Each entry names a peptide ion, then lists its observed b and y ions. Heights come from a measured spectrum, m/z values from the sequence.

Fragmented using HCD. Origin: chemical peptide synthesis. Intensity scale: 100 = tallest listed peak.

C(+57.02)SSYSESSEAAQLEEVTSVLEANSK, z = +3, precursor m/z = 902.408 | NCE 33
147.113;44% [y1] 234.145;28% [y2]
348.188;38% [y3] 419.225;44% [y4]
548.267;69% [y5] 661.352;49% [y6]
760.420;23% [y7] 801.272;20% [b7]
847.452;59% [y8] 948.500;100% [y9]
1047.568;44% [y10] 1088.384;23% [b10]
1176.611;42% [y11]

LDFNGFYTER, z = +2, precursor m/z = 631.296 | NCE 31
175.119;100% [y1] 229.118;45% [b2]
304.162;4% [y2] 358.174;21% [y5++]
376.187;8% [b3] 405.209;23% [y3]
517.241;6% [y8++] 568.273;22% [y4]
715.341;14% [y5] 772.362;49% [y6]
857.383;1% [b7] 886.405;31% [y7]
1033.474;36% [y8] 1148.501;14% [y9]

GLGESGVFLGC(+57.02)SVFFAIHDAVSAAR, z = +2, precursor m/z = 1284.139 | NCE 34
175.119;100% [y1] 228.134;45% [b3]
357.177;39% [b4] 1263.604;60% [b13]

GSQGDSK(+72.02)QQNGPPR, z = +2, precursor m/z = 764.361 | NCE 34
145.061;11% [b2] 175.119;32% [y1]
272.172;12% [y2] 330.141;10% [b4]
369.224;38% [y3] 426.246;62% [y4]
540.289;32% [y5] 668.347;45% [y6]
732.316;28% [b7] 796.406;74% [y7]
996.522;43% [y8] 1083.554;58% [y9]
1198.581;20% [y10] 1255.603;100% [y11]

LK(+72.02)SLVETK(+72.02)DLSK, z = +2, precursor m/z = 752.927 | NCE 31
147.113;22% [y1] 234.145;59% [y2]
314.207;1% [b2] 347.229;31% [y3]
401.239;64% [b3] 422.245;1% [b7++]
462.256;36% [y4] 514.324;5% [b4]
522.303;3% [b8++] 552.811;2% [y9++]
579.816;3% [b9++] 662.372;1% [y5]
696.385;1% [y11++] 742.435;1% [b6]
843.482;5% [b7] 1043.598;3% [b8]
1104.615;100% [y9] 1158.625;13% [b9]